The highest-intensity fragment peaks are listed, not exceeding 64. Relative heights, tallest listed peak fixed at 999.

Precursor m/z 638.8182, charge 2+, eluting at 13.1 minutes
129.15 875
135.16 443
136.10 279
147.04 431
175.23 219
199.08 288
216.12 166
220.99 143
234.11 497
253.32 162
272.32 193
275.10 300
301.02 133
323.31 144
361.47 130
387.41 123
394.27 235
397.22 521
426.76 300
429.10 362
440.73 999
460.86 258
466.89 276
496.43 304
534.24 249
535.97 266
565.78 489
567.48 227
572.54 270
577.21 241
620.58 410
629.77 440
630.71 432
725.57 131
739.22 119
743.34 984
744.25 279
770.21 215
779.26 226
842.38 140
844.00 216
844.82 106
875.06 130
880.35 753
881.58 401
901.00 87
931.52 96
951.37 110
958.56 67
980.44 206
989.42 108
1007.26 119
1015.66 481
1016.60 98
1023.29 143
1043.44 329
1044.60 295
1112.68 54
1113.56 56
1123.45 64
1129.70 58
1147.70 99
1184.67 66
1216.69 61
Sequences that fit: {"LREQSEHYSK": 0.99}
Formula: C54H85N17O19
Calculated mass: 1275.6208 Da
From protein: Serine/threonine-protein kinase MRCK alpha (CDC42BPA, Q5VT25)
Precursor neutral mass: 1275.622 Da
Fragment annotation:
129.15 875 y1-H2O
135.16 443 unassigned
136.10 279 unassigned
147.04 431 y1
175.23 219 unassigned
199.08 288 unassigned
216.12 166 y2-H2O
220.99 143 unassigned
234.11 497 y2
253.32 162 unassigned
272.32 193 unassigned
275.10 300 unassigned
301.02 133 unassigned
323.31 144 y5-H2O²⁺
361.47 130 unassigned
387.41 123 unassigned
394.27 235 unassigned
397.22 521 y3
426.76 300 unassigned
429.10 362 unassigned
440.73 999 b7²⁺
460.86 258 unassigned
466.89 276 unassigned
496.43 304 unassigned
534.24 249 y4
535.97 266 unassigned
565.78 489 b9²⁺
567.48 227 unassigned
572.54 270 unassigned
577.21 241 unassigned
620.58 410 unassigned
629.77 440 p-H2O²⁺
630.71 432 unassigned
725.57 131 unassigned
739.22 119 unassigned
743.34 984 b6
744.25 279 b6 isotope
770.21 215 unassigned
779.26 226 unassigned
842.38 140 unassigned
844.00 216 unassigned
844.82 106 unassigned
875.06 130 unassigned
880.35 753 b7
881.58 401 unassigned
901.00 87 unassigned
931.52 96 unassigned
951.37 110 unassigned
958.56 67 unassigned
980.44 206 unassigned
989.42 108 y8-H2O
1007.26 119 y8
1015.66 481 unassigned
1016.60 98 unassigned
1023.29 143 unassigned
1043.44 329 b8
1044.60 295 unassigned
1112.68 54 unassigned
1113.56 56 b9-NH3
1123.45 64 unassigned
1129.70 58 unassigned
1147.70 99 unassigned
1184.67 66 unassigned
1216.69 61 unassigned

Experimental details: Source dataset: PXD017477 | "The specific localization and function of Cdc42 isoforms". Sample origin: Homo sapiens. The sample: strain: HEK; material: cell lysate; extract: GFP-Trap immunoprecipitation, on-bead trypsin/LysC digest; time: 2 days after transfection. Enzymatic digestion was performed using trypsin. Instrument used: Orbitrap Fusion. Fragmentation used: HCD. Fragment m/z values are accurate only to about 0.5.